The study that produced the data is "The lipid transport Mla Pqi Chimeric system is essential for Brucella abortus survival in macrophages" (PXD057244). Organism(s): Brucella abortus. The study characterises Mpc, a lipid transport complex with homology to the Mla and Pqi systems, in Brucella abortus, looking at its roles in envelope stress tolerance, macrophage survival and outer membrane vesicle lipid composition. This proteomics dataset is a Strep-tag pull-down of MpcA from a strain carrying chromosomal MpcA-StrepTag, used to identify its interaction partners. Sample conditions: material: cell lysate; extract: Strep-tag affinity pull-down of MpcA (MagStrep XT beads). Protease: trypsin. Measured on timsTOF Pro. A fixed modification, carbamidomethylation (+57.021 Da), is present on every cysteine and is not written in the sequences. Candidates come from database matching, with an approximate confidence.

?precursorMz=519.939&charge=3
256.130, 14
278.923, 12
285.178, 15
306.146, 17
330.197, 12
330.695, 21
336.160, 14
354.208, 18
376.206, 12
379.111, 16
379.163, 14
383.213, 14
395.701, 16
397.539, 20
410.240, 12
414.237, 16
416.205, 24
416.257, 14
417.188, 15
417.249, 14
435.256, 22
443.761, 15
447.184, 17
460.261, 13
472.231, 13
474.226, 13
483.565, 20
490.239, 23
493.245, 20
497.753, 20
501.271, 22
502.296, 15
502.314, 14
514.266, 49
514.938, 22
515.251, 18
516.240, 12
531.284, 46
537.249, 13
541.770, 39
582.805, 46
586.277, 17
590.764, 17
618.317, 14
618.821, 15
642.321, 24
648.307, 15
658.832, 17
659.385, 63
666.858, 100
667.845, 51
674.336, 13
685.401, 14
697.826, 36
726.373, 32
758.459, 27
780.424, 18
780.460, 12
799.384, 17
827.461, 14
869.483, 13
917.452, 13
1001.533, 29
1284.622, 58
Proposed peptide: QPPAYDQVKDQIR, 99%
Modified residues: none; Molecular formula: C68H108N20O22; Calculated monoisotopic mass: 1556.7947 Da; Protein match: Parvulin-like PPIase (BruAb1_1919, Q57AV6); Protein positions: 264-276
Matched peaks: b3-NH3 306.146; y5++ 330.197; y3 416.257; y7++ 443.761; y8++ 501.271; b9++ 514.266; y4 531.284; y9++ 582.805; y10++ 618.317; y10++ 13C 618.821; y5 659.385; y11++ 666.858; y6 758.459; y7-NH3 869.483; y8 1001.533